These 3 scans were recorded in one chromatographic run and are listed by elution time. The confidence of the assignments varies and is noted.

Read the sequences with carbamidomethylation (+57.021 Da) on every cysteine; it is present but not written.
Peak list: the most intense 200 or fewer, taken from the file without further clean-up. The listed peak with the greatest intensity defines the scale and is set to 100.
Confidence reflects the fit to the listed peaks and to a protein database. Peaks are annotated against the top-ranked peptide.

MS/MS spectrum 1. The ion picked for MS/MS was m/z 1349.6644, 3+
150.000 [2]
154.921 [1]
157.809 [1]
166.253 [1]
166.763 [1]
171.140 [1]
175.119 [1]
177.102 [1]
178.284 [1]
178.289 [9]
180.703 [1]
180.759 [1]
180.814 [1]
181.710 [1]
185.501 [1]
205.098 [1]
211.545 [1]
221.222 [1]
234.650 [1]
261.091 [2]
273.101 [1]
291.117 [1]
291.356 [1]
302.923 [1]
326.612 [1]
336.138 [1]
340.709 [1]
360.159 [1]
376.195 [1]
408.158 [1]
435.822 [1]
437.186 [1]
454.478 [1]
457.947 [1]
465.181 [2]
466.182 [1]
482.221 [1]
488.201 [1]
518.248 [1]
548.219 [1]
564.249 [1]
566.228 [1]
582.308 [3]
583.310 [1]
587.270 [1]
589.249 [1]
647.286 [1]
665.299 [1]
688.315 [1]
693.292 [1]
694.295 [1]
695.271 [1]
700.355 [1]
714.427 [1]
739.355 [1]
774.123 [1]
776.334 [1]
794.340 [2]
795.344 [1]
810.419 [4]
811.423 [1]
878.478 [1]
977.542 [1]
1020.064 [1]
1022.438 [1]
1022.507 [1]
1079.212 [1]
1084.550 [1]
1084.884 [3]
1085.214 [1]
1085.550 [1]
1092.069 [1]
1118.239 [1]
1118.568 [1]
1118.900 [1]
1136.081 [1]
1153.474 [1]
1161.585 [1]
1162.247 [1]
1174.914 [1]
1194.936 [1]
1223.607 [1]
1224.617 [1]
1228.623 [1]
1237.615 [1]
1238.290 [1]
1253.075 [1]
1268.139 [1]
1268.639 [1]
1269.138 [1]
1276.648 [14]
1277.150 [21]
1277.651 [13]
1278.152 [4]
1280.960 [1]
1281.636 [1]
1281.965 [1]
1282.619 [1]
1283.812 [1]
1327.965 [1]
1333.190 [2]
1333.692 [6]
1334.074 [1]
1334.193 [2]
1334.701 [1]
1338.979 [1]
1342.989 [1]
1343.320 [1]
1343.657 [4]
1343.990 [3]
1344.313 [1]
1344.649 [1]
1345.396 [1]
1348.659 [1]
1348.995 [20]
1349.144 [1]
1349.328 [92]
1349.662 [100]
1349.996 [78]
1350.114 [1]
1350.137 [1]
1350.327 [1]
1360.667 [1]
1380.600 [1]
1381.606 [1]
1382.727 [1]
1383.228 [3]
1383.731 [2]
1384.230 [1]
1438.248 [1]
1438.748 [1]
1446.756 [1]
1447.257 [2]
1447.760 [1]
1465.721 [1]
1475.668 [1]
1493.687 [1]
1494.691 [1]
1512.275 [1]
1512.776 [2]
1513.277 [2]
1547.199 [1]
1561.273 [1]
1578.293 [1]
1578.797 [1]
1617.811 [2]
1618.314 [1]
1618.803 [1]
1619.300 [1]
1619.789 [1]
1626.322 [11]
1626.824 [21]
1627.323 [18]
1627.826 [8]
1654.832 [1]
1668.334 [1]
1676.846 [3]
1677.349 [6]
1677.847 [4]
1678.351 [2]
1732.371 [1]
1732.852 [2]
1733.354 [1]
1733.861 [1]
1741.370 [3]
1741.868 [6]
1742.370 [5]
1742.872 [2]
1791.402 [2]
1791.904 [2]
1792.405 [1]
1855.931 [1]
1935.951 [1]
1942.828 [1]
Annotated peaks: {"175.119": "y1", "177.102": "a2", "205.098": "b2", "261.091": "internal-ME", "336.138": "b3", "360.159": "internal-MEV", "408.158": "internal-FME", "437.186": "a4", "465.181": "b4", "466.182": "b4 M+1", "488.201": "internal-PMMQ", "564.249": "b5", "582.308": "y4", "583.310": "y4 M+1", "587.270": "internal-PMMQV", "665.299": "a6", "693.292": "b6", "694.295": "b6 M+1", "700.355": "internal-PMMQVI", "776.334": "b7-H2O", "794.340": "b7", "795.344": "b7 M+1", "810.419": "y6", "811.423": "y6 M+1", "1022.438": "b9", "1092.069": "y18++", "1153.474": "b10", "1223.607": "y10", "1224.617": "y10 M+1", "1268.139": "y23-NH3++", "1268.639": "y23-NH3++ M+1", "1269.138": "y23-NH3++ M+2", "1276.648": "y23++", "1277.150": "y23++ M+1", "1277.651": "y23++ M+2", "1278.152": "y23++ M+3", "1280.960": "y34+++", "1333.190": "y24++", "1333.692": "y24++ M+1", "1334.193": "y24++ M+2", "1334.701": "y24++ M+3", "1342.989": "p-H2O+++", "1343.320": "p-H2O+++ M+1", "1343.657": "p-H2O+++ M+2", "1343.990": "p-H2O+++ M+3", "1348.995": "p+++", "1349.328": "p+++ M+1", "1349.662": "p+++ M+2", "1349.996": "p+++ M+3", "1360.667": "y11", "1380.600": "b12", "1381.606": "b12 M+1", "1382.727": "y25++", "1383.228": "y25++ M+1", "1383.731": "y25++ M+2", "1384.230": "y25++ M+3", "1438.248": "y26-NH3++", "1438.748": "y26-NH3++ M+1", "1446.756": "y26++", "1447.257": "y26++ M+1", "1447.760": "y26++ M+2", "1475.668": "b13-H2O", "1493.687": "b13", "1494.691": "b13 M+1", "1512.275": "y27++", "1512.776": "y27++ M+1", "1513.277": "y27++ M+2", "1617.811": "y29-NH3++", "1618.314": "y29-NH3++ M+1", "1618.803": "y29-NH3++ M+2", "1619.300": "y29-NH3++ M+3", "1626.322": "y29++", "1626.824": "y29++ M+1", "1627.323": "y29++ M+2", "1627.826": "y29++ M+3", "1668.334": "y30-NH3++", "1676.846": "y30++", "1677.349": "y30++ M+1", "1677.847": "y30++ M+2", "1678.351": "y30++ M+3", "1732.371": "y31-H2O++", "1741.370": "y31++", "1741.868": "y31++ M+1", "1742.370": "y31++ M+2", "1742.872": "y31++ M+3"}
Likeliest peptide: GFMEVETPMMQVIPGGASARPFITHHNALDLDMYLR isolated at M+2 (strong)
Elemental formula: C179H278N48O51S4
Calculated mass: 4043.9518 Da
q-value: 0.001
Stretches of unproven order: G1-F2, P8-M9, P14-S18, A19-H25, N27-D30, L31-D32, M33-L35

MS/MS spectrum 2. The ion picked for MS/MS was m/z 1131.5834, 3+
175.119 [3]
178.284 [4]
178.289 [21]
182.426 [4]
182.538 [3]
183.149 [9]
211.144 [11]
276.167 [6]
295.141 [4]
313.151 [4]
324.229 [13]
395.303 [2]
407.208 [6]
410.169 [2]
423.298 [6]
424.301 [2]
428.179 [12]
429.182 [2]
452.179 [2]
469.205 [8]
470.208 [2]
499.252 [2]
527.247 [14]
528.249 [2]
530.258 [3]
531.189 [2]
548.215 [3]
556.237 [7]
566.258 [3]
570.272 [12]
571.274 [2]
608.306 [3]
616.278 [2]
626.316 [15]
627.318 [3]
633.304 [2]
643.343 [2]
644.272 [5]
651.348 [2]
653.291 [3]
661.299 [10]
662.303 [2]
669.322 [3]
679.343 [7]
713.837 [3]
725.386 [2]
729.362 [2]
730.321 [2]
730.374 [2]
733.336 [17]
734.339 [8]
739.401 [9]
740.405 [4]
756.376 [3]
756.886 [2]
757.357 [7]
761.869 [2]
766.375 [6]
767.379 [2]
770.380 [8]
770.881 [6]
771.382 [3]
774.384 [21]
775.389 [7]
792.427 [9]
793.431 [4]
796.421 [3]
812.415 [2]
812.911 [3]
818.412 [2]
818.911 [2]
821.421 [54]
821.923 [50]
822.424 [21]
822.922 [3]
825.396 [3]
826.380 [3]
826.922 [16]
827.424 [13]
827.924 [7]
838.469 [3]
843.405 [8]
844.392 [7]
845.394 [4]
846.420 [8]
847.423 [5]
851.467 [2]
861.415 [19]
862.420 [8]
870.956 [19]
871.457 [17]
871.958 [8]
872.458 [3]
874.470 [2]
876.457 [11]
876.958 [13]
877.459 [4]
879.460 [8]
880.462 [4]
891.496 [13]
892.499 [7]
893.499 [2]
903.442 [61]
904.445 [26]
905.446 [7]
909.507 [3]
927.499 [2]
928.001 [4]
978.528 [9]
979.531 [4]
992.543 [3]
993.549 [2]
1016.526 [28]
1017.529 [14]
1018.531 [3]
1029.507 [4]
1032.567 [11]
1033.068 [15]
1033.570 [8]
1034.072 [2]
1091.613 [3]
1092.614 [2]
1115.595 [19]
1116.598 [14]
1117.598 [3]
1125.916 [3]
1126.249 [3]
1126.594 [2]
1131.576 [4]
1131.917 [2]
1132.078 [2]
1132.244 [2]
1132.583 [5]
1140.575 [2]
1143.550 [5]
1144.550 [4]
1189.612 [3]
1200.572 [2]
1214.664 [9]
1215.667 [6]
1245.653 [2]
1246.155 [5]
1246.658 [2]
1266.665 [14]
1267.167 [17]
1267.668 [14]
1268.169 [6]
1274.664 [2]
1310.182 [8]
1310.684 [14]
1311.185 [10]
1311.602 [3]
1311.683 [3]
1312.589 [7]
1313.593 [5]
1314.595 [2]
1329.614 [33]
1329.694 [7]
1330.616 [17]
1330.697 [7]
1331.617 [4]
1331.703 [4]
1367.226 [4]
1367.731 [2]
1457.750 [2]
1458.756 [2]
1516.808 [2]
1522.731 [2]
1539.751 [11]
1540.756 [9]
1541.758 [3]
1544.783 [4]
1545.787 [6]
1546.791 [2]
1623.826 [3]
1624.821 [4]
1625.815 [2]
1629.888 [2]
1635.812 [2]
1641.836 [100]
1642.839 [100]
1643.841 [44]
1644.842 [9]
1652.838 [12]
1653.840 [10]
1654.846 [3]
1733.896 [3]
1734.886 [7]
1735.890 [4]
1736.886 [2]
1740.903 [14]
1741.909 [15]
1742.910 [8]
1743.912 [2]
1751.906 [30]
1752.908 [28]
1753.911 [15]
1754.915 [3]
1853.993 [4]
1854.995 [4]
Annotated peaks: {"175.119": "y1", "183.149": "internal-PI-CO", "211.144": "internal-PI", "276.167": "y2", "295.141": "internal-PSQ-H2O", "313.151": "internal-PSQ", "324.229": "internal-PII", "407.208": "y3", "423.298": "internal-PIIV", "424.301": "internal-PIIV M+1", "428.179": "internal-PSQD", "429.182": "internal-PSQD M+1", "469.205": "internal-PANGE", "470.208": "internal-PANGE M+1", "527.247": "internal-PSQDV", "528.249": "internal-PSQDV M+1", "531.189": "b5-NH3", "548.215": "b5", "566.258": "internal-PANGEP", "570.272": "y4", "571.274": "y4 M+1", "626.316": "internal-PSQDVV", "627.318": "internal-PSQDVV M+1", "633.304": "a6", "644.272": "b6-NH3", "661.299": "b6", "662.303": "b6 M+1", "733.336": "y5", "734.339": "y5 M+1", "756.376": "b7-H2O", "757.357": "b7-NH3", "774.384": "b7", "775.389": "b7 M+1", "812.415": "y14-H2O++", "812.911": "y14-NH3++", "821.421": "y14++", "821.923": "y14++ M+1", "822.424": "y14++ M+2", "822.922": "y14++ M+3", "843.405": "b8-H2O", "844.392": "b8-NH3", "845.394": "b8-NH3 M+1", "846.420": "y6", "847.423": "y6 M+1", "861.415": "b8", "862.420": "b8 M+1", "870.956": "y15++", "871.457": "y15++ M+1", "871.958": "y15++ M+2", "872.458": "y15++ M+3", "903.442": "y7", "904.445": "y7 M+1", "905.446": "y7 M+2", "927.499": "y16++", "928.001": "y16++ M+1", "1016.526": "y8", "1017.529": "y8 M+1", "1018.531": "y8 M+2", "1029.507": "b10", "1032.567": "y18++", "1033.068": "y18++ M+1", "1033.570": "y18++ M+2", "1034.072": "y18++ M+3", "1115.595": "y9", "1116.598": "y9 M+1", "1117.598": "y9 M+2", "1125.916": "p-NH3+++", "1126.249": "p-NH3+++ M+1", "1131.576": "p+++", "1131.917": "p+++ M+1", "1132.244": "p+++ M+2", "1132.583": "p+++ M+3", "1143.550": "b11", "1144.550": "b11 M+1", "1200.572": "b12", "1214.664": "y10", "1215.667": "y10 M+1", "1266.665": "y23++", "1267.167": "y23++ M+1", "1267.668": "y23++ M+2", "1268.169": "y23++ M+3", "1310.182": "y24++", "1310.684": "y24++ M+1", "1311.185": "y24++ M+2", "1311.602": "b13-H2O", "1311.683": "y24++ M+3", "1312.589": "b13-NH3", "1313.593": "b13-NH3 M+1", "1314.595": "b13-NH3 M+2", "1329.614": "b13", "1329.694": "y11", "1330.616": "b13 M+1", "1330.697": "y11 M+1", "1331.617": "b13 M+2", "1331.703": "y11 M+2", "1457.750": "y12", "1458.756": "y12 M+1", "1522.731": "b15-NH3", "1539.751": "b15", "1540.756": "b15 M+1", "1541.758": "b15 M+2", "1544.783": "y13", "1545.787": "y13 M+1", "1546.791": "y13 M+2", "1623.826": "y14-H2O", "1624.821": "y14-NH3", "1625.815": "y14-NH3 M+1", "1635.812": "b16-NH3", "1641.836": "y14", "1642.839": "y14 M+1", "1643.841": "y14 M+2", "1644.842": "y14 M+3", "1652.838": "b16", "1653.840": "b16 M+1", "1654.846": "b16 M+2", "1733.896": "b17-H2O", "1734.886": "b17-NH3", "1735.890": "b17-NH3 M+1", "1736.886": "b17-NH3 M+2", "1740.903": "y15", "1741.909": "y15 M+1", "1742.910": "y15 M+2", "1743.912": "y15 M+3", "1751.906": "b17", "1752.908": "b17 M+1", "1753.911": "b17 M+2", "1754.915": "b17 M+3", "1853.993": "y16", "1854.995": "y16 M+1"}
Likeliest peptide: MSTNNILSPANGEPIIVPSQDVVLGLYYMTR (very strong)
Elemental formula: C150H242N38O47S2
Calculated mass: 3391.7156 Da
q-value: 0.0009
Stretches of unproven order: M1-N5, P9-A10, P14-I15

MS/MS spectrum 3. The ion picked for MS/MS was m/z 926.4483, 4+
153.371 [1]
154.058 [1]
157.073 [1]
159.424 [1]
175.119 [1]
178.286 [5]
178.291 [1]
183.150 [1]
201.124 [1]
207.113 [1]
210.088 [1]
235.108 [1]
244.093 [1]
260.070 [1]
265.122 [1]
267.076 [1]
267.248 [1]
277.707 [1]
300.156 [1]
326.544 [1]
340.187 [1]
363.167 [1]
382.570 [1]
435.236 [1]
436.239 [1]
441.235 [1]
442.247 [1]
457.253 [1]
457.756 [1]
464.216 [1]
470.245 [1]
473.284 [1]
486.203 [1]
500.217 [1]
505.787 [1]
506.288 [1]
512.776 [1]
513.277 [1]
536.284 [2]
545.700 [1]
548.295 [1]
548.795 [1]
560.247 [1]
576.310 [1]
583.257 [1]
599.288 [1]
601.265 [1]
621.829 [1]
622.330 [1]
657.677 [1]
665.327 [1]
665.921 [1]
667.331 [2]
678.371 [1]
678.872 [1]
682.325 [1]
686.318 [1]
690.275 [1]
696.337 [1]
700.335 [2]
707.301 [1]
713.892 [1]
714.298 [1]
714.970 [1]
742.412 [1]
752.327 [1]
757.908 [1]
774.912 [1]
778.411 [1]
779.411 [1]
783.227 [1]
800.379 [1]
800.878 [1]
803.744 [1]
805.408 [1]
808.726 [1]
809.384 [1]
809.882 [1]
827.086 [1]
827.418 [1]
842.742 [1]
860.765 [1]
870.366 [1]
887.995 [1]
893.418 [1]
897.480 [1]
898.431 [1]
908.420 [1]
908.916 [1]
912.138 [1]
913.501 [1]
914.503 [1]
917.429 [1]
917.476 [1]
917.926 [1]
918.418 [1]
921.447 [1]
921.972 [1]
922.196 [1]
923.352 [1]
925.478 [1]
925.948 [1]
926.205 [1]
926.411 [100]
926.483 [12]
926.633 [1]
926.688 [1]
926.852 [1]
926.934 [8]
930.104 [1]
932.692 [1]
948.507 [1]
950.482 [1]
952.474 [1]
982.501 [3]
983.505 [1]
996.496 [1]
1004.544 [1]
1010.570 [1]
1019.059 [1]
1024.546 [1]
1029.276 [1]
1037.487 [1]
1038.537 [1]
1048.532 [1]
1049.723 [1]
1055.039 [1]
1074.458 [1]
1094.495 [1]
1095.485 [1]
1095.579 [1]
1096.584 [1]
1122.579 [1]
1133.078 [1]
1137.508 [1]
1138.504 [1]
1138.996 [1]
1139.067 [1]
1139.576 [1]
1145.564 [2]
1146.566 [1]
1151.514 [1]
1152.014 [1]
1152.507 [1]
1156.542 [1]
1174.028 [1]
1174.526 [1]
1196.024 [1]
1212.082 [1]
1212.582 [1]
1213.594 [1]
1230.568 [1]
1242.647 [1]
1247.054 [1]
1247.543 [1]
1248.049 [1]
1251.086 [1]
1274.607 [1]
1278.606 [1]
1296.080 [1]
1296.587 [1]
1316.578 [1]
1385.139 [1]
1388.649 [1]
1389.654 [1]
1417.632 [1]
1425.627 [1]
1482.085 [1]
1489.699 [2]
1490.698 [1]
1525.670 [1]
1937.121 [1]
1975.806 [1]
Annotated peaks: {"201.124": "y2-CH4SO", "265.122": "y2", "921.447": "p-H2O++++", "925.948": "p++++", "926.205": "p++++ M+1", "1024.546": "b11", "1095.579": "b12", "1096.584": "b12 M+1", "1137.508": "y10", "1138.504": "y10 M+1", "1242.647": "b13", "1388.649": "y26++", "1525.670": "y14"}
Likeliest peptide: LGGAQEIANAVAFLASDEAAYITGETLHVN[Deamidated]GGMYM[Oxidation]V isolated at M+2 (weak)

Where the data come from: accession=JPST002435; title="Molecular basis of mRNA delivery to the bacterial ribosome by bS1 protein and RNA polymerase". Material from Escherichia coli was analysed. Sample conditions: fraction: peptide SEC fraction 5. Proteins were cut into peptides with trypsin. Note that the data were acquired on Orbitrap Fusion Lumos with HCD fragmentation.